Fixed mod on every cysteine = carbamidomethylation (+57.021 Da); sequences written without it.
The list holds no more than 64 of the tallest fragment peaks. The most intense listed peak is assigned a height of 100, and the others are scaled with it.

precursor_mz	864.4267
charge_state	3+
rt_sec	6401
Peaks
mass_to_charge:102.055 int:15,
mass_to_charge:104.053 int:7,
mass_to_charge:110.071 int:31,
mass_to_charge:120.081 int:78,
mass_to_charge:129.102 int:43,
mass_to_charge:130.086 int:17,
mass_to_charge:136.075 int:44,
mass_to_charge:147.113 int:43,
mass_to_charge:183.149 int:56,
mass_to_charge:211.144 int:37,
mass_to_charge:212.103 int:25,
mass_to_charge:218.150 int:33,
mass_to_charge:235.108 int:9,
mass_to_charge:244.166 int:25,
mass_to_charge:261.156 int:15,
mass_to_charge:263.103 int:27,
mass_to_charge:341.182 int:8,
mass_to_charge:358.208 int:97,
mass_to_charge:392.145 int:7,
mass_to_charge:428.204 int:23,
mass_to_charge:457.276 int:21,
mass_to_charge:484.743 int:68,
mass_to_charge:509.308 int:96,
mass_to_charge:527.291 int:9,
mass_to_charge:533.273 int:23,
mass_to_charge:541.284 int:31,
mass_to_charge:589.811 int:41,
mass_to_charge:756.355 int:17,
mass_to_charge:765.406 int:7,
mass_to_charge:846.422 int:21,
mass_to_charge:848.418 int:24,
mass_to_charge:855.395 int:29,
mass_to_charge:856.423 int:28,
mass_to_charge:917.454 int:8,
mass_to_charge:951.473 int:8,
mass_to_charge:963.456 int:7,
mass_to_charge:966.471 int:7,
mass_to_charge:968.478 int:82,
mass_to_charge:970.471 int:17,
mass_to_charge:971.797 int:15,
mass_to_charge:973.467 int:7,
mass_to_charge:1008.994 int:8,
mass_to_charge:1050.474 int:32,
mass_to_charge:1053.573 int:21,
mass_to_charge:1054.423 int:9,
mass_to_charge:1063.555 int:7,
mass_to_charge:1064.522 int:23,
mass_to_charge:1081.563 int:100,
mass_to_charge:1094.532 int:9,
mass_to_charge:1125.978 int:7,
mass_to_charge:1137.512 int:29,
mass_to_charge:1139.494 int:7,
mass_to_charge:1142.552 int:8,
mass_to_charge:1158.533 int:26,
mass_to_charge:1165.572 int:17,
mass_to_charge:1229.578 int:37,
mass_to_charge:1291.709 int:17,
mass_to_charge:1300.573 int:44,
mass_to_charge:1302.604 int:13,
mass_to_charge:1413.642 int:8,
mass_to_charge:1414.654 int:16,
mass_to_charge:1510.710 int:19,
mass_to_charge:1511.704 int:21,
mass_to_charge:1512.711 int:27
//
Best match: IPSRQQEELPIYSSDFEDVPNK
Confidence: 99%
Theoretical neutral mass: 2590.2551 Da
Precursor mass error: +1.2 ppm
Matched intensity: 67%
Backbone bonds with an ion: 13 of 21
Residues the ladder does not order: I1-P2, S3-E8, F16-D18
Peak labels:
* 147.11 = y1
* 261.16 = y2
* 358.21 = y3
* 457.28 = y4
* 848.42 = y7
* 963.46 = y8
* 1050.47 = y9
* 1137.51 = y10
* 1300.57 = y11
* 1413.64 = y12
* 1510.71 = y13
* 211.14 = b2
* 968.48 = b8
* 484.74 = b8^2+
* 1081.56 = b9
* 541.28 = b9^2+
* 589.81 = b10^2+
* 1291.71 = b11
* 129.10 = y1-H2O
* 130.09 = y1-NH3
* 341.18 = y3-NH3
* 1063.56 = b9-H2O
* 1064.52 = b9-NH3
* 183.15 = a2
* 1053.57 = a9
* 212.10 = int PN
* 235.11 = int DF-CO
* 263.10 = int DF
* 392.15 = int DFE
* 102.06 = imm. E
* 120.08 = imm. F
* 136.08 = imm. Y
* 1511.70 = y13 isotope
* 1512.71 = y13 2nd isotope

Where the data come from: Material from Homo sapiens was analysed. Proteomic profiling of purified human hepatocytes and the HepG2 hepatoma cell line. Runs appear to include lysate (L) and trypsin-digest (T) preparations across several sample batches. Sample details: method: Q Exactive, LC-MS/MS. For digestion, trypsin was used. Fragmented by HCD.